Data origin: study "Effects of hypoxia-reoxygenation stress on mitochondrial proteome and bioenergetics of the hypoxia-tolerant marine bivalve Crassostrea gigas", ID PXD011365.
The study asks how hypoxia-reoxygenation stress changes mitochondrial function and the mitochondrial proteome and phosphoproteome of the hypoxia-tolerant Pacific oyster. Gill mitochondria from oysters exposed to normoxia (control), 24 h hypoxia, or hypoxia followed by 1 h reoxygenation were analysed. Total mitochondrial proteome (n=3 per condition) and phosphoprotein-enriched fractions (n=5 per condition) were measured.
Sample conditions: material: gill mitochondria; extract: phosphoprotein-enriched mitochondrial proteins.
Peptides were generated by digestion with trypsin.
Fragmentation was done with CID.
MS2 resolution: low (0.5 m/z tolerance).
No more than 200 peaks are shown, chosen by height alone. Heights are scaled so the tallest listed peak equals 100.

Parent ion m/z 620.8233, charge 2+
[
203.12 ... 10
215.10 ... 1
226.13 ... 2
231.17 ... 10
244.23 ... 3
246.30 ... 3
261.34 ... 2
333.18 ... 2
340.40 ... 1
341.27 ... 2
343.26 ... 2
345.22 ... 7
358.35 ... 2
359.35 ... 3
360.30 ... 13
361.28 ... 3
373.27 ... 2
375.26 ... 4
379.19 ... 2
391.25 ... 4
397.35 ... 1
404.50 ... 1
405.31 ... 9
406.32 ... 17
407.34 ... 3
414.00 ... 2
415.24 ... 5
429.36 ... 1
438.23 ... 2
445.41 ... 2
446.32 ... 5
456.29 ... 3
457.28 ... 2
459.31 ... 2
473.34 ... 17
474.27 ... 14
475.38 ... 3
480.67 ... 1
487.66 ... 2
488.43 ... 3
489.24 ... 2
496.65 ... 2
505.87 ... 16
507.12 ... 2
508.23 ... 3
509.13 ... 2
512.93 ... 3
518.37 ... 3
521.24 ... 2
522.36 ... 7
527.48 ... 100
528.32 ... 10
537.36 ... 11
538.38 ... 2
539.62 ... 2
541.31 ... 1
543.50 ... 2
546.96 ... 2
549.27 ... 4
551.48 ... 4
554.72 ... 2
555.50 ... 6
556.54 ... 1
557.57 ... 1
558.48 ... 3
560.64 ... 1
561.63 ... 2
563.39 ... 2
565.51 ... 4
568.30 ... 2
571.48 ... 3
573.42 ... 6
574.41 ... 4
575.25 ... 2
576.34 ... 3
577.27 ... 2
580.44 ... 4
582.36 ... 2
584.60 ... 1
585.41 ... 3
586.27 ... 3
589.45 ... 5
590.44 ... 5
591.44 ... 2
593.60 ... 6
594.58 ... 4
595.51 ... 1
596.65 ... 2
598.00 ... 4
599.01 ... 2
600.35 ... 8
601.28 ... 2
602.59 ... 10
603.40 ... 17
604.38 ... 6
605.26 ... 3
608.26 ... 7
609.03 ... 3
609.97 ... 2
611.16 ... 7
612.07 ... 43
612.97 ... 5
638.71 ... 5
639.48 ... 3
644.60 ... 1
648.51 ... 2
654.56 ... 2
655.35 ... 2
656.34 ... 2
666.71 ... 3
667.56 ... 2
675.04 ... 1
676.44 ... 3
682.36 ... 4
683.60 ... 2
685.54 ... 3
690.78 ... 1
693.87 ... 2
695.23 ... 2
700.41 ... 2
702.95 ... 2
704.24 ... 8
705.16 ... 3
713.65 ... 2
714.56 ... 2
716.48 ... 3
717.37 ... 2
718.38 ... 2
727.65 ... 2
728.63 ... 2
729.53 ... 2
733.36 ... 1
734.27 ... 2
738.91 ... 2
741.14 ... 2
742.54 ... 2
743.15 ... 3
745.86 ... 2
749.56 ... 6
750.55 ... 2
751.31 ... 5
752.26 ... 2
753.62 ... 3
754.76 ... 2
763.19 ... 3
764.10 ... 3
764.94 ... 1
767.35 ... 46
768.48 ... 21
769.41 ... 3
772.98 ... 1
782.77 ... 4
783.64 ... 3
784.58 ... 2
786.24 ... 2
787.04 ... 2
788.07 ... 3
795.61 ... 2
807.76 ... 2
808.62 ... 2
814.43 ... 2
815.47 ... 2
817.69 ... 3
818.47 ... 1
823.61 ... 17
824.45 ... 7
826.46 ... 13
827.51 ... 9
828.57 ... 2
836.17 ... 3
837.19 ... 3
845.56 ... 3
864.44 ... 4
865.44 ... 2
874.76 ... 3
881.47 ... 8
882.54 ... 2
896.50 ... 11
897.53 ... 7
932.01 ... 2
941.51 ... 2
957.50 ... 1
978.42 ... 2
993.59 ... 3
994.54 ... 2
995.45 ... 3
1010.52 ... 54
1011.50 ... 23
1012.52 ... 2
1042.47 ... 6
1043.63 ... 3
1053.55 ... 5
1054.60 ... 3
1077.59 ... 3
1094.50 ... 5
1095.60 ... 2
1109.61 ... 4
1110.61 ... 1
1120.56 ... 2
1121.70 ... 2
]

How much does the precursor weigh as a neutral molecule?
The value is 1239.632 Da, the product of (m/z − 1.00728) and 2.

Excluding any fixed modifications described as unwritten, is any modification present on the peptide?
No, there is none to report.

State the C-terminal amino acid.
Lysine, symbol K.

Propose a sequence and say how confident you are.
- MVNEFFLNVK (confident, 99%)

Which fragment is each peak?
y2 246.30, y3 360.30, y4 473.34, y6 767.35, y7 896.50, y8 1010.52, y8 2+ 505.87, y9 1109.61, b2 231.17, b3 345.22, b4 474.27, b7 881.47, b8 995.45, b9 1094.50, y3-NH3 343.26, y5-NH3 603.40, y8-NH3 993.59, b6-NH3 751.31, b7-NH3 864.44, b9-NH3 1077.59, a2 203.12, parent-H2O 2+ 612.07, y3 iso1 361.28, b4 iso1 475.38, b6-NH3 iso1 752.26, b7-NH3 iso1 865.44, b7 iso1 882.54, y7 iso1 897.53, y8-NH3 iso1 994.54, y8 iso1 1011.50, b9 iso1 1095.60, y9 iso1 1110.61

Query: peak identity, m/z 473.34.
The ion y4 accounts for m/z 473.34: the last 4 residues (LNVK), charge 1+.

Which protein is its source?
Cysteine--tRNA ligase, cytoplasmic (A0A8W8MSS6), residues 415 to 424.